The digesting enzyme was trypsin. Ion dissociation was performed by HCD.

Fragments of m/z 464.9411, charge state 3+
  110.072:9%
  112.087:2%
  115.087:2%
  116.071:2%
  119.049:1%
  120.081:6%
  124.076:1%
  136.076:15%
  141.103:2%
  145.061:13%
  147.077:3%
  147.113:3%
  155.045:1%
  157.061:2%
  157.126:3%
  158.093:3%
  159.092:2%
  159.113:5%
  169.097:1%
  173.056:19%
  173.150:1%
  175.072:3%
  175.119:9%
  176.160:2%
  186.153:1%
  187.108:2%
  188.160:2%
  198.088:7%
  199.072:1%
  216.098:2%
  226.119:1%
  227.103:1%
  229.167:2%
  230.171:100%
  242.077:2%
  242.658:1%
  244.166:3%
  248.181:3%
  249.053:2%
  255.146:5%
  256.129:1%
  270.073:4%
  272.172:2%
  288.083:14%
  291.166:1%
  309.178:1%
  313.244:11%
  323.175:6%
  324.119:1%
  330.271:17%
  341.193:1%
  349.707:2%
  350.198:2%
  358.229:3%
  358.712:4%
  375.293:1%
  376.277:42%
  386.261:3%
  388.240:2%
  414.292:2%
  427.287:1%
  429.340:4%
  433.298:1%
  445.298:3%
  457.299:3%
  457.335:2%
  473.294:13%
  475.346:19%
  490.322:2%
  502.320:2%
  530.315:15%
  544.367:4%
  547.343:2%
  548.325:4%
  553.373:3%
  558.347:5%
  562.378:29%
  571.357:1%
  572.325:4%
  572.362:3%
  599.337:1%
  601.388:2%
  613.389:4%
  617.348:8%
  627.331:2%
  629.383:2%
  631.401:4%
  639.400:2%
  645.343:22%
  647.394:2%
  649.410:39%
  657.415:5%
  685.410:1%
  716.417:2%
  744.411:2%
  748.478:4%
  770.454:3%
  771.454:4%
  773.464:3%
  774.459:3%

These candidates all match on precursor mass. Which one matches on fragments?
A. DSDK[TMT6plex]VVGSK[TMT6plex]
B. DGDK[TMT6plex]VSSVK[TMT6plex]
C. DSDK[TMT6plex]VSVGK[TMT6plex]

The answer is B. The b and y ions that match come to 2 for A, 12 for B and 3 for C.

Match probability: 0.99
Interpreted peaks: whole tag (230.171); y1+ (376.277); y4+ (649.410); y3+ (562.378); b4+ (645.343); b2+ (173.056); y2+ (475.346); int GDK[TMT6plex] (530.315); b3+ (288.083); a2+ (145.061); a4+ (617.348); b4++ (323.175); y3-H2O+ (544.367); y4-H2O+ (631.401); y5+ (748.478); b3-H2O+ (270.073); y6++ (553.373); int DK[TMT6plex]V (572.362); y2-H2O+ (457.335); y8++ (639.400); b4-H2O+ (627.331); a5+ (716.417); b5+ (744.411); int GDK[TMT6plex]V (629.383); b2-H2O+ (155.045)